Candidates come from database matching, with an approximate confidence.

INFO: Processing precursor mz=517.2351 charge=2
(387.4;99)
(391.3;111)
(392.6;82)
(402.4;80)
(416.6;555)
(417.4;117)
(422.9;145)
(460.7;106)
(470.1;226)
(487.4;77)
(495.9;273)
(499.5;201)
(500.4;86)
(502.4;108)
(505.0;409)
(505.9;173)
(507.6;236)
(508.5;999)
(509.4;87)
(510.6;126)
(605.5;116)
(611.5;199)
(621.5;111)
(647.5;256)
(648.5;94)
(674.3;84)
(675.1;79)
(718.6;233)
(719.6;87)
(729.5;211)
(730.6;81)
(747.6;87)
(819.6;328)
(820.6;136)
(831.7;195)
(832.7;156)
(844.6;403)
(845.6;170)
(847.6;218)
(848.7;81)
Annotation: 391.3 -> y3; 729.5 -> y6; 844.6 -> y7; 422.9 -> y7^2+; 402.4 -> b3; 487.4 -> a4; 508.5 -> parent-H2O^2+; 730.6 -> y6 isotope; 845.6 -> y7 isotope
Top hit: (ac)-M(ox)DPLQTDR - 95%
PTMs: acetylation on the N-terminus and oxidation on M1; Matched intensity: 30%; Observed mass: 1032.456 Da; Order taken from the database: L4-Q5, T6-R8

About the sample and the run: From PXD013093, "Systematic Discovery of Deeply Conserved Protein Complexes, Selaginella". Sampled organism(s): Selaginella moellendorffii. Conditions of this sample: run type: fraction series; material: green tissue; extract: native protein extract, size exclusion chromatography; fraction: SEC fraction 20. The digestion used trypsin. Spectra from Orbitrap Fusion Lumos. Fragments were measured at unit resolution, so match them within 0.5 m/z.